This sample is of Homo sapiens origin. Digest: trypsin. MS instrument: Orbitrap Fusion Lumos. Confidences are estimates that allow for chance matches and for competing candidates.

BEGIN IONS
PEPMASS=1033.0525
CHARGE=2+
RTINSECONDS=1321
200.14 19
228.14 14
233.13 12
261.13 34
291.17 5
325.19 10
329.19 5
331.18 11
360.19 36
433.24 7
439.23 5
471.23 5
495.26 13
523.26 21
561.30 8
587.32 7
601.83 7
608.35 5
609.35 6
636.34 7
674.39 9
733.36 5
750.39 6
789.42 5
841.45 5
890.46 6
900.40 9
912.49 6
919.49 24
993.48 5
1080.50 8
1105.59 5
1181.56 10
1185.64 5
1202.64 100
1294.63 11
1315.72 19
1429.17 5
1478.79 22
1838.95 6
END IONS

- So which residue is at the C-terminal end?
  Lysine, i.e. K.

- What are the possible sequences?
  NLPYVYIPSKTDLGAAAGSK (99%)

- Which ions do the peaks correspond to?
  1202.64 y13, 360.19 internal-PYV, 261.13 internal-PY, 919.49 y18(2+), 1478.79 y15, 523.26 internal-PYVY, 200.14 a2, 1315.72 y14, 228.14 b2, 233.13 internal-PY-28, 325.19 b3, 674.39 y8, 561.30 y7, 636.34 internal-PYVYI, 587.32 b5, 601.83 y13(2+), 433.24 y5, 750.39 b6, 890.46 y10, 789.42 y9, 471.23 b4-17, 1185.64 y13-17, 291.17 y3, 1105.59 y12, 733.36 b6-17